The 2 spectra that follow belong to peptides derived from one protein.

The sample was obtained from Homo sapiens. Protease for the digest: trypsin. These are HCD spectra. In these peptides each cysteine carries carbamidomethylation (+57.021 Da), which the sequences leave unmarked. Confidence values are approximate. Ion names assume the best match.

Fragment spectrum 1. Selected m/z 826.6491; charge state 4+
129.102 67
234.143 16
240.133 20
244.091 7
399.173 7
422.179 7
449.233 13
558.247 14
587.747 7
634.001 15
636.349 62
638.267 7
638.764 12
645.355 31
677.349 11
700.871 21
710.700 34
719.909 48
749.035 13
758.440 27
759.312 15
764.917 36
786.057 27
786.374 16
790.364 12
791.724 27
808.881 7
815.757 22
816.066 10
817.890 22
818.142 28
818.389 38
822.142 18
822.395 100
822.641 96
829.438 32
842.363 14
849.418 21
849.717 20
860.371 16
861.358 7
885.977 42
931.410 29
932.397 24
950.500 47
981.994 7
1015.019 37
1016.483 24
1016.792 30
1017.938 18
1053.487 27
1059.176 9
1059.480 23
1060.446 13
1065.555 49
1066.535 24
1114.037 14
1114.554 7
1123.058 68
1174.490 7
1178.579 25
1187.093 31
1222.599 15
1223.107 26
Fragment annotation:
822.395,prec-NH3++++
822.641,prec-NH3++++ iso1
1123.058,y19++
129.102,y1-H2O
636.349,y11++
1065.555,y18++
950.500,y16++
885.977,y15++
1015.019,y17++
764.917,y13++
710.700,y18+++
829.438,y14++
1187.093,y20++
645.355,y6
931.410,b9
791.724,y20+++
758.440,y7
1223.107,y21++ iso1
1178.579,y20-NH3++
1016.483,y27+++
1059.480,b10
700.871,y12++
240.133,b2-NH3
822.142,prec-H2O++++
234.143,y2
860.371,b8
759.312,b7
634.001,y16+++
1222.599,y21++
842.363,b8-H2O
1114.037,y19-H2O++
558.247,b5
449.233,y4
749.035,y19+++
1059.176,y28+++
638.267,b12++
422.179,b8-NH3++
1174.490,b11
1114.554,y19-NH3++
244.091,internal QD
587.747,b11++
Call: KQGEDNSTAQDTEELEKEIREDLPVNTSK
Certainty: near certain

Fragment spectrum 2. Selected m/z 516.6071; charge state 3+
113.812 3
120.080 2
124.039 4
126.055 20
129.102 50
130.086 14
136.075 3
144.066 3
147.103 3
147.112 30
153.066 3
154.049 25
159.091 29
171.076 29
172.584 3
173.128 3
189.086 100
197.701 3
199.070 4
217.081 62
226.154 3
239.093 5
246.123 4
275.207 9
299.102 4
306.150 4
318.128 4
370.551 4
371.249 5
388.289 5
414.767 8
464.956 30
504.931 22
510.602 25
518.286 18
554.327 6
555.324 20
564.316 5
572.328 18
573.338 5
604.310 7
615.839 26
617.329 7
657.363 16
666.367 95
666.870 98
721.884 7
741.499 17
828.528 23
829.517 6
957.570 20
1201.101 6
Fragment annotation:
189.086,a2
666.870,y11++ iso1
666.367,y11++
217.081,b2
129.102,y1-H2O
147.112,y1
159.091,immonium W
615.839,y10++
510.602,prec-H2O+++
828.528,y7
957.570,y8
572.328,y9++
741.499,y6
657.363,y11-H2O++
130.086,y1-NH3
275.207,y2
414.767,y7++
721.884,y12-H2O++
371.249,y6++
388.289,y3
199.070,b2-H2O
318.128,b3
226.154,internal PK
Call: SETSWESPKQIKK
Certainty: near certain

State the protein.
Protein LYRIC (MTDH, Q86UE4).

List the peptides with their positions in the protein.
KQGEDNSTAQDTEELEKEIREDLPVNTSK (451-479), SETSWESPKQIKK (562-574).

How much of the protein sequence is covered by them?
42 of 582 residues (7%).